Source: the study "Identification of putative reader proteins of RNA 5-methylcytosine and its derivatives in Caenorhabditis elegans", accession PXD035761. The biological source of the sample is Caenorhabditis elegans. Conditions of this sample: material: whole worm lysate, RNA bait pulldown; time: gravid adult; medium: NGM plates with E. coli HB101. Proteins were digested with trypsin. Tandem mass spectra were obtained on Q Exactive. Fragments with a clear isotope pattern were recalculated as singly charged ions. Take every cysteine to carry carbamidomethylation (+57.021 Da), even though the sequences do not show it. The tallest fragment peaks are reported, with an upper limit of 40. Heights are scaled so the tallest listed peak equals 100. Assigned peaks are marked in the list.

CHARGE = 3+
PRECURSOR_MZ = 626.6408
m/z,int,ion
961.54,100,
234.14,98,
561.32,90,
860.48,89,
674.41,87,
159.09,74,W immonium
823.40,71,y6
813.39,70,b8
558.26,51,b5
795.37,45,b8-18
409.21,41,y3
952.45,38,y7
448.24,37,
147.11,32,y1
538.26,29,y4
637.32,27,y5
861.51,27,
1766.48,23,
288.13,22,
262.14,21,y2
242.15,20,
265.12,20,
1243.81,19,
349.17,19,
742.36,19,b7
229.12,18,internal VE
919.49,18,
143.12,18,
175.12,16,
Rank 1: LSHGYPSAIEWVEFDK
Match confidence: 99%
Other contenders: -
Calculated monoisotopic mass: 1876.8996 Da | Share of listed intensity explained: 43% | Cleavages seen: 10 of 15 | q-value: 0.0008 | Organism: Caenorhabditis elegans